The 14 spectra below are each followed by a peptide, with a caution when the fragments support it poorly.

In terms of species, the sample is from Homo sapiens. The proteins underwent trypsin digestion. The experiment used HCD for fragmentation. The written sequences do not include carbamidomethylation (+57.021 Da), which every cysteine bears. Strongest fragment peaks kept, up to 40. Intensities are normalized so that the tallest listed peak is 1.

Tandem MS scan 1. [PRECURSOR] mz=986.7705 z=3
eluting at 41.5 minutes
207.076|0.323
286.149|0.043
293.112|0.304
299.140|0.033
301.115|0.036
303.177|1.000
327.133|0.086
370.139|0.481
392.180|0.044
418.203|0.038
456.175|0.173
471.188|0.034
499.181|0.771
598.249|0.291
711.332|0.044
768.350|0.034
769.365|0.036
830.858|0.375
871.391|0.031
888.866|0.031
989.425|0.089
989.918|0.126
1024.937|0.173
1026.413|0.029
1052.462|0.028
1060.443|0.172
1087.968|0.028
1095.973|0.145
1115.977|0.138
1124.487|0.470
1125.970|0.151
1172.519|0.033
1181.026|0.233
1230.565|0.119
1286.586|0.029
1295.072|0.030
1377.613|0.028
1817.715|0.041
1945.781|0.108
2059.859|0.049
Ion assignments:
ion	m/z
y2	303.18
y3	418.20
y13^2	830.86
y16^2	989.43
y17^2	1024.94
y18^2	1060.44
y19^2	1095.97
y20^2	1124.49
y21^2	1181.03
y22^2	1230.57
y23^2	1295.07
b1	207.08
b2	370.14
b3	499.18
b4	598.25
b5	711.33
b6	768.35
y2-17	286.15
y7-18	871.39
y20-17^2	1115.98
y21-17^2	1172.52
a3	471.19
int YE	293.11
int YEV	392.18
Candidates, best first:
- [Carbamyl]-YYEVLGAAATTDYNNNHEGREEDQR (almost certain)
Modified residues: carbamylation on the N-terminus | Molecular formula: C123H180N38O48 | Source protein: Large proline-rich protein BAG6 (BAG6, P46379) | Species: Homo sapiens

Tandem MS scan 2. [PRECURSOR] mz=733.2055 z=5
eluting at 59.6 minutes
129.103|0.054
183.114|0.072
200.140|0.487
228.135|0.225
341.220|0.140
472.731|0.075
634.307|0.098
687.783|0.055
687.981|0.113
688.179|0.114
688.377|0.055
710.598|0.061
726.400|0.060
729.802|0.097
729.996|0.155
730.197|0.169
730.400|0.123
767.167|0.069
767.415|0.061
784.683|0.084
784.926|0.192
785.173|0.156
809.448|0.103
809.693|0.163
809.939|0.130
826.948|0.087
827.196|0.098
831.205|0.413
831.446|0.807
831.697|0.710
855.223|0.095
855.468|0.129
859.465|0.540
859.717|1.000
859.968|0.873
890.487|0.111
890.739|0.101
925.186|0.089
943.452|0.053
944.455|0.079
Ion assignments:
ion	m/z
y6	634.31
b2	228.14
b3	341.22
y1-18	129.10
a2	200.14
parent-17^5	729.80
parent-17^5+i	730.00
parent-17^5+2i	730.20
parent-17^5+3i	730.40
Candidates, best first:
- NLLSVAYKNVVGARRSSWRVVSSIEQKTEGAEK (about even)

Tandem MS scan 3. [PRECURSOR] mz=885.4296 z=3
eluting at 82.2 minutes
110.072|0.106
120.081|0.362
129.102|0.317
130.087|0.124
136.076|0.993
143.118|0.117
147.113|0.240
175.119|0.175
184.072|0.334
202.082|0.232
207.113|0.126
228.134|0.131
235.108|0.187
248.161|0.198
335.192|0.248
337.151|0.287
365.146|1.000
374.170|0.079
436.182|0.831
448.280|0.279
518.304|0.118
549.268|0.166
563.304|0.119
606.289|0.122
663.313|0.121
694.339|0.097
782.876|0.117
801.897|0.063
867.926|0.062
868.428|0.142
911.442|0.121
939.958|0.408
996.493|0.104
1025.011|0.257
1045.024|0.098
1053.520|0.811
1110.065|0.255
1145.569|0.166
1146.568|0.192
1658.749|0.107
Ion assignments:
ion	m/z
y1	147.11
y2	248.16
y3	335.19
y4	448.28
y5	563.30
y6	694.34
y13^2	782.88
y15^2	867.93
y16^2	911.44
y17^2	939.96
y18^2	996.49
y19^2	1025.01
y20^2	1053.52
y21^2	1110.07
y22^2	1145.57
b2	202.08
b3	365.15
b4	436.18
b5	549.27
b6	606.29
b7	663.31
y1-18	129.10
y1-17	130.09
b2-18	184.07
a3	337.15
int AY-28	207.11
int LGG	228.13
int AY	235.11
imm(Y)	136.08
Candidates, best first:
- [Carbamyl]-SAYALGGLGSGICPNRETLMDLSTK (highly likely)
Modified residues: carbamylation on the N-terminus | Molecular formula: C111H184N32O39S2 | Source protein: Carbamoyl-phosphate synthase [ammonia], mitochondrial (CPS1, P31327) | Species: Homo sapiens

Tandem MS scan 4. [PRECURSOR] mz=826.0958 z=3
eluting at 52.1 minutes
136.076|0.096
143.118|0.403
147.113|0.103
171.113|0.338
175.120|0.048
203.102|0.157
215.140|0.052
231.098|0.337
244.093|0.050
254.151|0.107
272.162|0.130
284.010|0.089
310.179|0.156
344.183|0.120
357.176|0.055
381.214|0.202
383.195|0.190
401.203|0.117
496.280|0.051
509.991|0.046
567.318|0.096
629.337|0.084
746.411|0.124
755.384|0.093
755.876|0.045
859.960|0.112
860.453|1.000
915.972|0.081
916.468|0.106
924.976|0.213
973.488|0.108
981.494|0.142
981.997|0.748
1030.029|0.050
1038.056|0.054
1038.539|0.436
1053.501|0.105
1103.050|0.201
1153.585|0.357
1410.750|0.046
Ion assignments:
ion	m/z
y1	147.11
y2	310.18
y3	381.21
y5	567.32
y13^2	755.38
y15^2	860.45
y16^2	924.98
y17^2	982.00
y18^2	1038.54
y19^2	1103.05
y20^2	1153.59
b2	171.11
b3	272.16
b4	401.20
y16-18^2	915.97
y16-17^2	916.47
y17-17^2	973.49
y18-17^2	1030.03
b3-18	254.15
b4-18	383.20
b5-18	496.28
a2	143.12
int TE-28	203.10
int TE	231.10
int NE	244.09
int TEL	344.18
int ELN	357.18
imm(Y)	136.08
Candidates, best first:
- AVTELNEPLSNEDRN[Deamidated]LLSVAYK (about even)
- AVTELNEPLSN[Deamidated]EDRNLLSVAYK (about even)
Source protein: 14-3-3 protein eta (YWHAH, Q04917) | Species: Homo sapiens

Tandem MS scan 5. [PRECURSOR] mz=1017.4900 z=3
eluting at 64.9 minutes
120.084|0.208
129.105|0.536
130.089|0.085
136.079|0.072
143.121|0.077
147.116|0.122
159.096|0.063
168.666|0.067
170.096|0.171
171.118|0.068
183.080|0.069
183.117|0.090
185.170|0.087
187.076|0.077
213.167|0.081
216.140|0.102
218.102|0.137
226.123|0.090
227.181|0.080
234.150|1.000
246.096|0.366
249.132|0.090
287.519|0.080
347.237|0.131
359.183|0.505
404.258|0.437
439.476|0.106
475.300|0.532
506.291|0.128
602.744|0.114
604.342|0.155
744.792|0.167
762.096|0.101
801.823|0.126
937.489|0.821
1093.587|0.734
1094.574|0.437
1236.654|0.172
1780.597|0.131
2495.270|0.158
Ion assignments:
ion	m/z
y1-17	130.09
imm(F)	120.08
Candidates, best first:
- DEMVATEQERTPLQQKLDEFGEQLSK at M+1 (less likely)
- DEMVATEQERTPLQQ[Deamidated]KLDEFGEQLSK (less likely)
- DEMVATEQERTPLQ[Deamidated]QKLDEFGEQLSK (less likely)
- DEMVATEQ[Deamidated]ERTPLQQKLDEFGEQLSK (less likely)

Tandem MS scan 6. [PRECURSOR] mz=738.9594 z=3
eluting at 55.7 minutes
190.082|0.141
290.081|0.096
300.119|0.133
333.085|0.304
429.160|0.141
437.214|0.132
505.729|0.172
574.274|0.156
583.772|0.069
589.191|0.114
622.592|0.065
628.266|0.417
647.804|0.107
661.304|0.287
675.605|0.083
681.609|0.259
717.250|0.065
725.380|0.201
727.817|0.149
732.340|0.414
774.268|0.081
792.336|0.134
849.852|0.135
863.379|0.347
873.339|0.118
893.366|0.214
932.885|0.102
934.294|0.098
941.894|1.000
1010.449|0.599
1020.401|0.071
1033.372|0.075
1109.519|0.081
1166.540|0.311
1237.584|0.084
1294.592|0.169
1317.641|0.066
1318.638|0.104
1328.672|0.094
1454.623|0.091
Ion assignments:
ion	m/z
y3	437.21
y4	574.27
y5	661.30
y6	732.34
y7	863.38
y8	1010.45
y8^2	505.73
y9	1109.52
y10	1166.54
y10^2	583.77
y11	1237.58
y12	1294.59
y12^2	647.80
y13	1454.62
y13^2	727.82
y14^2	792.34
y15^2	849.85
y16^2	893.37
y17^2	941.89
y17^3	628.27
y18^3	681.61
b2	333.09
y17-18^2	932.89
int EC	290.08
int PSD	300.12
int PSDE	429.16
int PSDEC	589.19
Candidates, best first:
- [Carbamyl]-ECPSDECGAGVFMASHFDR (almost certain)
Modified residues: carbamylation on the N-terminus | Molecular formula: C90H131N27O33S3 | Source protein: Ubiquitin-ribosomal protein eS31 fusion protein (RPS27A, P62979) | Species: Homo sapiens

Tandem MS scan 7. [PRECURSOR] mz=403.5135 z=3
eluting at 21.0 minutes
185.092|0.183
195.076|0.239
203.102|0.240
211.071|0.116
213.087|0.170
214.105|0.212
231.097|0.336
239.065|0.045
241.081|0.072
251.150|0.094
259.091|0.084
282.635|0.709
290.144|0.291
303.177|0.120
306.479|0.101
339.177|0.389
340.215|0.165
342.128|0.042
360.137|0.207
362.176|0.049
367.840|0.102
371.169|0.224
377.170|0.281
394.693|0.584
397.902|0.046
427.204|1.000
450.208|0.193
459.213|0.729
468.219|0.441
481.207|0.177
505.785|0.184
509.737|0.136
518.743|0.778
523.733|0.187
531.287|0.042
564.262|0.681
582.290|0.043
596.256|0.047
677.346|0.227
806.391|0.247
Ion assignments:
ion	m/z
y2	290.14
y3	427.20
y3^2	214.11
y4	564.26
y4^2	282.64
y5	677.35
y5^2	339.18
y6	806.39
y7^2	468.22
y8^2	518.74
y6-18^2	394.69
y7-18^2	459.21
y8-18^2	509.74
int TE-28	203.10
int TE-18	213.09
int TE	231.10
int EE-18	241.08
int LH	251.15
int EE	259.09
int TEE-18	342.13
int TEE	360.14
Candidates, best first:
- [Carbamyl]-ETEELHHDR (almost certain)
Modified residues: carbamylation on the N-terminus | Molecular formula: C48H73N17O20 | Source protein: Endothelial differentiation-related factor 1 (EDF1, O60869) | Species: Homo sapiens

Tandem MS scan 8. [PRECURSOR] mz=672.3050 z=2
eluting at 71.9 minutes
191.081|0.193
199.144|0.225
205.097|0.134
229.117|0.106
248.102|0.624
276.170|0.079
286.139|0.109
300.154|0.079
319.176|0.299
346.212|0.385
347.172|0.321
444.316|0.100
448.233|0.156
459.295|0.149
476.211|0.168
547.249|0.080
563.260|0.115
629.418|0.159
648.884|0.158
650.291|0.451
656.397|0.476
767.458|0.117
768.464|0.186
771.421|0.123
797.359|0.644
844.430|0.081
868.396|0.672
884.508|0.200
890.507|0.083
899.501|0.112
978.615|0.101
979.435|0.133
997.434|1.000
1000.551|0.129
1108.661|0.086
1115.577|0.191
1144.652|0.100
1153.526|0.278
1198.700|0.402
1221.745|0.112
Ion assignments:
ion	m/z
y3	448.23
y4	563.26
y5	650.29
y6	797.36
y7	868.40
y8	997.43
y10	1153.53
b1	191.08
b2	248.10
b3	347.17
b4	476.21
b5	547.25
y8-18	979.44
a3	319.18
int VE	229.12
int GVE	286.14
int VEA	300.15
Candidates, best first:
- [Carbamyl]-FGVEAFSDCLR (almost certain)
Modified residues: carbamylation on the N-terminus | Molecular formula: C58H86N16O19S | Source protein: D-beta-hydroxybutyrate dehydrogenase, mitochondrial (BDH1, Q02338) | Species: Homo sapiens

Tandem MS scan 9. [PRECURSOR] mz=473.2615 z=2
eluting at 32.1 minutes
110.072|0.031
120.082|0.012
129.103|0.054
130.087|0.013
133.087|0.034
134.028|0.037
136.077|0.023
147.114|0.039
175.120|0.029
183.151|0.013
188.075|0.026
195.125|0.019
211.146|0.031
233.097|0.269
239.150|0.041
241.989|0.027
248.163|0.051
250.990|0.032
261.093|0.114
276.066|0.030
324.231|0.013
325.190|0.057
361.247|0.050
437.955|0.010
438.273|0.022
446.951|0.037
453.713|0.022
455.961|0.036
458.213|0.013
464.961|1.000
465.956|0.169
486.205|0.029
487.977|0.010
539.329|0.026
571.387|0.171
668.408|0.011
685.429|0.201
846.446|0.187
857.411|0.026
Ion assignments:
ion	m/z
y1	147.11
y2	248.16
y3	361.25
y5	571.39
y7	846.45
y1-18	129.10
y1-17	130.09
y6-18	668.41
Candidates, best first:
- VCN[Deamidated]PIITK (almost certain)
Modified residues: deamidation on N3 | Molecular formula: C41H72N10O13S | Source protein: Heat shock cognate 71 kDa protein (HSPA8, P11142) | Species: Homo sapiens

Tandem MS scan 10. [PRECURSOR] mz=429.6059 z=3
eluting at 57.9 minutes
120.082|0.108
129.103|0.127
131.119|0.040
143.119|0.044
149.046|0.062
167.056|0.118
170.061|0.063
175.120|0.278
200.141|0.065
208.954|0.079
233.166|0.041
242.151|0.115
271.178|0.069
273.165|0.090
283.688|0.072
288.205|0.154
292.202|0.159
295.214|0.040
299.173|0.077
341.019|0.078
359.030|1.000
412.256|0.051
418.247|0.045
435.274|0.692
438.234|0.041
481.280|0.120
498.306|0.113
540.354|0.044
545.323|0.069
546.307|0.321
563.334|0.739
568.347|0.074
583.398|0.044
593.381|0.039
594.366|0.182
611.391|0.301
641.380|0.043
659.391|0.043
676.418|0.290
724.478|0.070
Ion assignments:
ion	m/z
y1	175.12
y2	288.21
y3	435.27
y4	563.33
y5	676.42
b2	200.14
b5	498.31
b6	611.39
b7	724.48
y2-17	271.18
y3-17	418.25
y4-18	545.32
y4-17	546.31
y5-17	659.39
b3-18	295.21
b5-17	481.28
b6-18	593.38
b6-17	594.37
a6	583.40
int LQ	242.15
int LQG	299.17
int LQGL	412.26
imm(F)	120.08
Candidates, best first:
- AKLQGLLQFLR (almost certain)
Modified residues: none | Molecular formula: C60H103N17O14 | Source protein: Probable methyltransferase-like protein 25 (METTL25, Q8N6Q8) | Species: Homo sapiens

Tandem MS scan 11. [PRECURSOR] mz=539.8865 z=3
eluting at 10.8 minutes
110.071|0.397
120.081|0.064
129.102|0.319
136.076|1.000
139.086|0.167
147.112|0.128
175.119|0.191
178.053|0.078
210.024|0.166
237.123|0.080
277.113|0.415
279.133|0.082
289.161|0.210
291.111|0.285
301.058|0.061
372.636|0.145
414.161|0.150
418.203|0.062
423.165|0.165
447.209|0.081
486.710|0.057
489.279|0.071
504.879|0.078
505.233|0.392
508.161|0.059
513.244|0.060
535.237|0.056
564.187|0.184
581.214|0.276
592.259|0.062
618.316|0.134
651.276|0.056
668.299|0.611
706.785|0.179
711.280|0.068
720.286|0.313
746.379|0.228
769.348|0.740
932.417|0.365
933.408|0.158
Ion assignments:
ion	m/z
y1	175.12
y2	289.16
y3	418.20
y4	505.23
y5	668.30
y6	769.35
y7	932.42
y8^2	535.24
y10^2	592.26
y5-17	651.28
imm(H)	110.07
imm(Y)	136.08
Candidates, best first:
- [Acetyl]-M[Oxidation]MNGGHYTYSENR (about even)
- [Acetyl]-MM[Oxidation]NGGHYTYSENR (about even)
Source protein: Parkinson disease protein 7 (PARK7, Q99497) | Species: Homo sapiens

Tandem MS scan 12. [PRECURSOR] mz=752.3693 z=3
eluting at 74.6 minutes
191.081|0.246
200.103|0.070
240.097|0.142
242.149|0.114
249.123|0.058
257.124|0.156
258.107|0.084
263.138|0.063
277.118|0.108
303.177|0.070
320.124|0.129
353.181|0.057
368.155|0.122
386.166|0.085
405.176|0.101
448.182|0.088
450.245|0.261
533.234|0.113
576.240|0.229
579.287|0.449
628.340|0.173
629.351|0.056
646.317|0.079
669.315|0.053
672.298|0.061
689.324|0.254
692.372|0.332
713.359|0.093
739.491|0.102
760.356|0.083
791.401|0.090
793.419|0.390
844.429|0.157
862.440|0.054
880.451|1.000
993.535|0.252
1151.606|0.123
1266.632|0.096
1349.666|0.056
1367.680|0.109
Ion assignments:
ion	m/z
y2	303.18
y3	450.25
y4	579.29
y5	692.37
y6	793.42
y7	880.45
y8	993.54
y10	1151.61
y11	1266.63
y12	1367.68
b1	191.08
b2	320.12
b3	448.18
b4	576.24
b5	689.32
b6	760.36
y7-18	862.44
y12-18	1349.67
b5-17	672.30
int AQ	200.10
int EQ-18	240.10
int QL	242.15
int EF-28	249.12
int QQ	257.12
int EQ	258.11
int EF	277.12
int EQQ-18	368.16
int EQQ	386.17
int EFQ	405.18
Candidates, best first:
- [Carbamyl]-FEQQLAQTDGTLSTLEFQR (almost certain)
Modified residues: carbamylation on the N-terminus | Molecular formula: C97H151N27O35 | Source protein: Charged multivesicular body protein 4a (CHMP4A, Q9BY43) | Species: Homo sapiens

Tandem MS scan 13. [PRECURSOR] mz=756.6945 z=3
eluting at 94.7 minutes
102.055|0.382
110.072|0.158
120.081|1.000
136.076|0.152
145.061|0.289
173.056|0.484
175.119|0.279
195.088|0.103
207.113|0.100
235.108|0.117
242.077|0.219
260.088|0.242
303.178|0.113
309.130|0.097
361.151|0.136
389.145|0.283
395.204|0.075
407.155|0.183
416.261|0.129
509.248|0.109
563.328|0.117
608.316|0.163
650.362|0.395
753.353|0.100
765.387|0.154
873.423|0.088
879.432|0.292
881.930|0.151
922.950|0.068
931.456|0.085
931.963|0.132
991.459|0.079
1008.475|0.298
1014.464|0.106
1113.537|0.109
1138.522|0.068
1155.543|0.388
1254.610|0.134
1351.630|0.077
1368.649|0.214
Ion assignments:
ion	m/z
y1	175.12
y2	303.18
y3	416.26
y4	563.33
y5	650.36
y6	765.39
y7	879.43
y8	1008.48
y9	1155.54
y10	1254.61
y11	1368.65
y12^2	753.35
y15^2	881.93
y16^2	931.46
b1	173.06
b2	260.09
b3	407.16
b9	1014.46
b10	1113.54
y9-17	1138.52
y11-17	1351.63
y15-17^2	873.42
y16-17^2	922.95
b2-18	242.08
b3-18	389.15
a1	145.06
int GH	195.09
int SF-28	207.11
int SF	235.11
int GHN	309.13
int SLGH	395.20
imm(E)	102.06
imm(H)	110.07
imm(F)	120.08
y16^2+i	931.96
Candidates, best first:
- [Carbamyl]-ESFVSLGHNVFENDSFLQR (almost certain)
Modified residues: carbamylation on the N-terminus | Molecular formula: C100H146N28O33 | Source protein: UDP-glucuronosyltransferase 1A1 (UGT1A1, P22309) | Species: Homo sapiens

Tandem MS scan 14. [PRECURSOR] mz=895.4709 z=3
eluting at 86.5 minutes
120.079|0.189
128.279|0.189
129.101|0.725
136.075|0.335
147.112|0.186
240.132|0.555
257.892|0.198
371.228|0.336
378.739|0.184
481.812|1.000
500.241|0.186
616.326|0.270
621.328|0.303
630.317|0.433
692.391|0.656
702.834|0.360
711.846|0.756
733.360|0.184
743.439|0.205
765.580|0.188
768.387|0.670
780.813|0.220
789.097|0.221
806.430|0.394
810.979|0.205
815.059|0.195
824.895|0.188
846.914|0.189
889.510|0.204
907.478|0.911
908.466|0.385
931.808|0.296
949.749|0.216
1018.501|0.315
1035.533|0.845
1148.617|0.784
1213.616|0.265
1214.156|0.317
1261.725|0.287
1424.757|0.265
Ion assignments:
ion	m/z
y1	147.11
y6	692.39
y7	806.43
y8	907.48
y9	1035.53
y10	1148.62
y12	1424.76
y20^2	1213.62
b3	371.23
b8^2	500.24
b10^2	630.32
b11^2	711.85
b12^2	768.39
y1-18	129.10
y9-17	1018.50
b2-18	240.13
b11-18^2	702.83
imm(F)	120.08
imm(Y)	136.08
Candidates, best first:
- EKLEAYQHLFYLLQTNPTYLAK at M+1 (highly likely)
Modified residues: none | Molecular formula: C127H191N29O35 | Source protein: Ras GTPase-activating-like protein IQGAP1 (IQGAP1, P46940) | Species: Homo sapiens